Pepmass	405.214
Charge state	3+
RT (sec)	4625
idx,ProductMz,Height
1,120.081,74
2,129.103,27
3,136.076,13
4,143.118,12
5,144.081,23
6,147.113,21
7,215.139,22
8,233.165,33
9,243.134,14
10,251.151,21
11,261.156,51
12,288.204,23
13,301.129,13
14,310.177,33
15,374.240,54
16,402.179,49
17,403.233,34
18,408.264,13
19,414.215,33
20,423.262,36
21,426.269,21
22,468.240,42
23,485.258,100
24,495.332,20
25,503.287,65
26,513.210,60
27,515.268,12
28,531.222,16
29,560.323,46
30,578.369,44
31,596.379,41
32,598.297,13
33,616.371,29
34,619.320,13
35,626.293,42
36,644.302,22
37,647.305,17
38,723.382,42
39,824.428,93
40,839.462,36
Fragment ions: 147.113 [y1] | 310.177 [y2] | 423.262 [y3] | 560.323 [y4] | 723.382 [y5] | 824.428 [y6] | 261.156 [b2] | 129.103 [y1-H2O] | 468.240 [y7-H2O²⁺] | 233.165 [a2] | 402.179 [int(TYH)] | 414.215 [int(YHL)] | 531.222 [int(ETYH)] | 120.081 [immonium F] | 136.076 [immonium Y]
Best hit: FLETYHLYK, probability 0.99
PTMs: none
Formula: C60H84N12O15
Monoisotopic mass: 1212.6179 Da
Matched intensity: 44%
Bonds covered: 7 of 8
Neutral mass: 1212.620 Da
Apparently also in the isolation window: GIKPVTLELGGK/3 at m/z 404.59, with 374.240 [y4] | 495.332 [b5] | 503.287 [y5] | 596.379 [b6] | 616.371 [y6]

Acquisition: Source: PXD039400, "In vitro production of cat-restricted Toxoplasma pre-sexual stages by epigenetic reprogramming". Organisms in this study: Homo sapiens and Toxoplasma gondii RH. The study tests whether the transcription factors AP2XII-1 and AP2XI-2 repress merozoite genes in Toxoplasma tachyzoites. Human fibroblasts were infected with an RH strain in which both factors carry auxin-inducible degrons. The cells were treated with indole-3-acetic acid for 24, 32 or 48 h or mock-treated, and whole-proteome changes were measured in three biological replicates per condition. Experimental condition: strain: RH AP2XII-1 mAID / AP2XI-2 mAID; material: infected human foreskin fibroblast cells; genotype: AP2XII-1 and AP2XI-2 conditional double knockdown (auxin-inducible degron); treatment: indole-3-acetic acid (AP2 depletion); time: 48 h; medium: DMEM with 10% fetal bovine serum. Cleaved with trypsin. Instrument = Q Exactive HF.